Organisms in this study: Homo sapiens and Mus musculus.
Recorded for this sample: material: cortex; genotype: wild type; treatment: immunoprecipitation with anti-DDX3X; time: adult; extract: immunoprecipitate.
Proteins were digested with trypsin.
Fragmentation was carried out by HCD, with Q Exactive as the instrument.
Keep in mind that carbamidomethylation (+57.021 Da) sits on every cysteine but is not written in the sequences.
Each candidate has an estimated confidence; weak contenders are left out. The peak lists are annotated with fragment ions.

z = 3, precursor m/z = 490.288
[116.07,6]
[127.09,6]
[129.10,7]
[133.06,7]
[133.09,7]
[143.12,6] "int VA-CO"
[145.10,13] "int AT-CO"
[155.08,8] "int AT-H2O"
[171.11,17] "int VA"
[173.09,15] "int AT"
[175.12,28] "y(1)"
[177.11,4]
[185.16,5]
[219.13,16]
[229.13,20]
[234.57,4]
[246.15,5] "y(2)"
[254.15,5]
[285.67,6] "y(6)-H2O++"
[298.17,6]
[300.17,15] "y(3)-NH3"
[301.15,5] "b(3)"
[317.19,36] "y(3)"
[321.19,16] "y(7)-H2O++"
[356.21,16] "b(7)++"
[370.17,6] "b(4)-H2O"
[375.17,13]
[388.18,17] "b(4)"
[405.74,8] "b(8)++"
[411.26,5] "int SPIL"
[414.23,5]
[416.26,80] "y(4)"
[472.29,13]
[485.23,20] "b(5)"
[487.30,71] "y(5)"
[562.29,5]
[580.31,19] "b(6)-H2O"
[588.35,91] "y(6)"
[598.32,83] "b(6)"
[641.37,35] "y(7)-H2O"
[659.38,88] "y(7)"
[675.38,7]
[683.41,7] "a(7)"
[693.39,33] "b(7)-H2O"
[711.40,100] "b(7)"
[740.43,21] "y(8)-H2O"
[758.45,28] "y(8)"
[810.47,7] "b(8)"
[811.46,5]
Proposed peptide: (+27.99)-SGKSPILVATAVAAR
Certainty: highly likely
Modifications: formylation on the N-terminus | Chemical formula: C64H113N19O20 | Calculated mass: 1467.8409 Da | Share of listed intensity explained: 87% | Bonds covered: 12 of 14 | Measured neutral mass: 1467.842 Da | Stretches of unproven order: S1-K3